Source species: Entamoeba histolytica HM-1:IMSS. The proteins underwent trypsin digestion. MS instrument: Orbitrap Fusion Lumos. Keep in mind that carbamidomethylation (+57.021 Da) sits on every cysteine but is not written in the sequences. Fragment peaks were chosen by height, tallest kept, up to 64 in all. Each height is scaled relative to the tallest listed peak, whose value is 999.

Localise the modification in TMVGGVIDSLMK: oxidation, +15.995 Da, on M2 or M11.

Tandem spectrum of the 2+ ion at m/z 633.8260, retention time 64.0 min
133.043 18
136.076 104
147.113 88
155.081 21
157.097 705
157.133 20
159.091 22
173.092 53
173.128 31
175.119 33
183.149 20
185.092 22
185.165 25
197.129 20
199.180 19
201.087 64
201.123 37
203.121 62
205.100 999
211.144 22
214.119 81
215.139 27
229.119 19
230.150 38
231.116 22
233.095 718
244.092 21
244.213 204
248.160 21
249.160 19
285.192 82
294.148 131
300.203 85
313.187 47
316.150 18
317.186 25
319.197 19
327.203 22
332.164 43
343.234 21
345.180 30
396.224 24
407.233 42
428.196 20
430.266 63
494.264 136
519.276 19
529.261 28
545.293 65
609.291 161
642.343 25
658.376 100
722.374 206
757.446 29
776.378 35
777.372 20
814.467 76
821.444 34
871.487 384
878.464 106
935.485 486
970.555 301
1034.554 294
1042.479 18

Site assignment: M11 (TMVGGVIDSLM[Oxidation]K). The ions b2 at 233.095, y9 at 935.485 and y10 at 1034.554 fit M11 and not M2.

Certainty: high
Peak annotations:
ion	m/z
y1	147.113
internal VG	157.097
internal SL-CO	173.128
internal SL	201.123
internal MV-CO	203.121
a2	205.100
internal VGG	214.119
internal ID	229.119
y2-CH4SO	230.150
internal MV	231.116
b2	233.095
y2	294.148
internal VGGV	313.187
internal IDS	316.150
internal GGVI	327.203
b3	332.164
y3-CH4SO	343.234
y3	407.233
b5-H2O	428.196
y4-CH4SO	430.266
y4	494.264
y5-CH4SO	545.293
y5	609.291
y6-CH4SO	658.376
y6	722.374
y7-CH4SO	757.446
y8-CH4SO	814.467
y7	821.444
y9-CH4SO	871.487
y8	878.464
y9	935.485
y10-CH4SO	970.555
y10	1034.554